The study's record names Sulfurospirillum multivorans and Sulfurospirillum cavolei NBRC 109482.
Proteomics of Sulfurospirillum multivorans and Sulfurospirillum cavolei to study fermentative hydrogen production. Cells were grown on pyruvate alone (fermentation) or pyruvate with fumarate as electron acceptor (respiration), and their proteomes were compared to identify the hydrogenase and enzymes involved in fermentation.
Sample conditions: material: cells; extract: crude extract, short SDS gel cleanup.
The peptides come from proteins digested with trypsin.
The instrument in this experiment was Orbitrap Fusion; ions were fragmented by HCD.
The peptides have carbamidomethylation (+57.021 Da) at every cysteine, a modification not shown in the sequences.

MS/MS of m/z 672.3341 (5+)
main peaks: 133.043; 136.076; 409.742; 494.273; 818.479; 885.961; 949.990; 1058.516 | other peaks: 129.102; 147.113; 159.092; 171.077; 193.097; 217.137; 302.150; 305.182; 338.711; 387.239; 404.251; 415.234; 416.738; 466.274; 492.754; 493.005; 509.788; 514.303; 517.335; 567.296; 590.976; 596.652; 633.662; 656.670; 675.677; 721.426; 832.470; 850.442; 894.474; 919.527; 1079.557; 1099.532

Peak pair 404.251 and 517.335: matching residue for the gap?
That is a gap of 113.084, so it matches leucine or isoleucine (L/I) (residue mass 113.084).

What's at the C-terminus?
It is lysine (K).

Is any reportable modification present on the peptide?
The answer is no.

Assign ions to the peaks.
y(1) +K = 147.113; y(3) +SA = 305.182; y(4) +V = 404.251; y(5) +I = 517.335; y(7) +GF = 721.426; y(8) +P = 818.479; y(8)++ = 409.742; y(9) +T = 919.527; y(10) +C = 1079.557; b(4) = 494.273; b(7) +PLQ = 832.470; b(7)++ = 416.738; b(8)++ +V = 466.274; b(9)++ +S = 509.788; b(15)++ = 850.442; b(15)+++ = 567.296; b(16)++ +A = 885.961; b(16)+++ = 590.976; b(17)++ +Q = 949.990; b(17)+++ = 633.662; b(19)++ +CG = 1058.516; y(1)-H2O = 129.102; int(PGF) = 302.150; int(PGFI) = 415.234; int(PGFIV) = 514.303; C(cam) immonium = 133.043; Y immonium = 136.076; W immonium = 159.092

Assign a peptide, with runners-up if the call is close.
DKLHPLQVSWMVHGAAQCGYCTPGFIVSAK (prob. 0.99)

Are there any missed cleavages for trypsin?
1; cleavage was missed after K2.

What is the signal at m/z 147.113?
m/z 147.113, ion y(1), the last residue (K), charge 1+.